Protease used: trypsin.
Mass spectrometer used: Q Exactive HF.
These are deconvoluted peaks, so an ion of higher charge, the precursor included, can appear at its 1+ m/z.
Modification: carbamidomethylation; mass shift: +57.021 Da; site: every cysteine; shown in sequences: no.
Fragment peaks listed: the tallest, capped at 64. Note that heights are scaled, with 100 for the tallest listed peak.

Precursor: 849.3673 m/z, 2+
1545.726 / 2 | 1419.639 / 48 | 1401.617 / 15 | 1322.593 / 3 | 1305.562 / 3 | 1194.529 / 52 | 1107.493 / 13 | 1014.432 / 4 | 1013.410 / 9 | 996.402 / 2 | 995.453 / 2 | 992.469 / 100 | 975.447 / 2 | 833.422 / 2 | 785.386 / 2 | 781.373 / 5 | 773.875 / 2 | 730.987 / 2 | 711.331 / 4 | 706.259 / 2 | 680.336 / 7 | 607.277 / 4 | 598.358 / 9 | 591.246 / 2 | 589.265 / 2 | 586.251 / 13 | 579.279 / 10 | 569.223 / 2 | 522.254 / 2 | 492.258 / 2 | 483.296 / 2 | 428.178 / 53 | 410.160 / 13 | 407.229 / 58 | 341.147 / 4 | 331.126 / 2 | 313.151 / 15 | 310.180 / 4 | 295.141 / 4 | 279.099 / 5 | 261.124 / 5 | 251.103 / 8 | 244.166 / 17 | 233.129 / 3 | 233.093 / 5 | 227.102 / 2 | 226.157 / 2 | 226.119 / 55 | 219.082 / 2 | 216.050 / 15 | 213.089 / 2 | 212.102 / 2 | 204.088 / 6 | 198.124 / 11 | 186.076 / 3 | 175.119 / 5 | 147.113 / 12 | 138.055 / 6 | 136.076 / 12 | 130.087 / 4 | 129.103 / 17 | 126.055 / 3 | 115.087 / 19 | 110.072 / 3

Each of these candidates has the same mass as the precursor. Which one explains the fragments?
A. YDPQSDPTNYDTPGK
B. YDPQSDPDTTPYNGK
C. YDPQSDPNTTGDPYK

C fits best. b and y ions that find a matching peak: 10 for A, 9 for B and 15 for C.

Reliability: confident, 99%
Labelled peaks: y1-H2O (129.103), y1-NH3 (130.087), immonium Y (136.076), y1 (147.113), internal PQ-CO (198.124), internal PN (212.102), internal DP (213.089), internal PQ (226.119), internal PY-CO (233.129), a2 (251.103), internal PY (261.124), b2 (279.099), internal PQS-H2O (295.141), y2 (310.180), internal PQS (313.151), internal QSD (331.126), internal DPQ (341.147), y3 (407.229), internal DPQS (428.178), y4 (522.254), y5 (579.279), internal PNTTGD (586.251), y11-NH3(2+) (589.265), b5 (591.246), y6 (680.336), b6 (706.259), y7 (781.373), y9-NH3 (975.447), y9 (992.469), y10 (1107.493), y11 (1194.529), y12-NH3 (1305.562), y12 (1322.593), y13-H2O (1401.617), y13 (1419.639)